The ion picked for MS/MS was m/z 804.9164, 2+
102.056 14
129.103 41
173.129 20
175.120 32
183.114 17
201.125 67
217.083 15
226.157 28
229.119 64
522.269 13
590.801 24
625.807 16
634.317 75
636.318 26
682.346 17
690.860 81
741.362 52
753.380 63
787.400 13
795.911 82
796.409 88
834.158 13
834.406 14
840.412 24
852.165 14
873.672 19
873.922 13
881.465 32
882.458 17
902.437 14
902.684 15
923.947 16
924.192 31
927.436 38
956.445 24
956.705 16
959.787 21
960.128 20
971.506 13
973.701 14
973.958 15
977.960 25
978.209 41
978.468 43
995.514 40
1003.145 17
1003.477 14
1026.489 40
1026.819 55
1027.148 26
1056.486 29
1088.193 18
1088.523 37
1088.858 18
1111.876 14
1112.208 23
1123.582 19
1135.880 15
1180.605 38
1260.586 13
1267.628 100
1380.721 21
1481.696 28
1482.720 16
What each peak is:
a1	102.056
y1	175.120
a2	201.125
b2	229.119
y10^2	590.801
y11-NH3^2	625.807
y11^2	634.317
y12-NH3^2	682.346
y12^2	690.860
y6	753.380
parent-H2O^2	795.911
parent-NH3^2	796.409
y7	881.465
y8	995.514
y9	1123.582
y10	1180.605
y11	1267.628
y12	1380.721
What it could be:
1) EVISGQNKGNMYLR [very strong, 99%]
Calculated monoisotopic mass: 1607.8090 Da
Mass error: +5.8 ppm
Backbone bonds with an ion: 8 of 13
From protein: FeS cluster biogenesis (DEACI_1807, A0A8S0WN96)
Neutral mass: 1607.818 Da
Stretches of unproven order: E1-V2, G9-L13
Further peaks fit a co-eluting peptide: ISESNSAAGKAEGSGRPAEDGESAGPKPAEKESGFNAFER (5+, m/z 805.18): y4 522.269, y5 636.318, y8 927.436, y9 1056.486

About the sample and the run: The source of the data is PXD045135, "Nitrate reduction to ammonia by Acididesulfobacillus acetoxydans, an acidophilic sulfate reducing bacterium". Species of origin: Acididesulfobacillus acetoxydans. Sample details: strain: DSM 29876; material: cells; medium: anoxic basal medium with glycerol and yeast extract; time: mid-exponential phase; treatment: nitrate as electron acceptor (20 mM nitrate). Proteins were cut into peptides with trypsin. MS2 spectra: HCD, acquired on Orbitrap Exploris 480.